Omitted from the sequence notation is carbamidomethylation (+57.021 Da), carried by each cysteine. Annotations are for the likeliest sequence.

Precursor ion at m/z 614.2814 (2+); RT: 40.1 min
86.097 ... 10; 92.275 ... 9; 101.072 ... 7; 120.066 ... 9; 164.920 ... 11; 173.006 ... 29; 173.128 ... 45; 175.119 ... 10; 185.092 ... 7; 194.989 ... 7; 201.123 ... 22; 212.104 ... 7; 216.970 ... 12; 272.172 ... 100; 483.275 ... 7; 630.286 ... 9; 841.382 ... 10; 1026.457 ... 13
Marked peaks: 175.12 [y1]; 212.10 [b2]; 272.17 [y2]; 630.29 [y5]; 841.38 [b8]
Leading candidate: NPEASVNEDPR
Conf.: 0.99
Mods: none | Matched intensity: 42% | Bonds covered: 5 of 10 | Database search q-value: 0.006 | Stretches of unproven order: N1-P2, E3-V6, N7-E8

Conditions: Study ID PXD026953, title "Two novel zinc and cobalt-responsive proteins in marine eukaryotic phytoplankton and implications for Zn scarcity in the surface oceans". Sample conditions: organism: Thalassiosira pseudonana; strain: CCMP1335; material: whole cells; treatment: zinc added (no cobalt); time: log phase; medium: EDTA-buffered trace metal seawater medium. Proteins were digested with trypsin. Mass spectrometer: Q Exactive.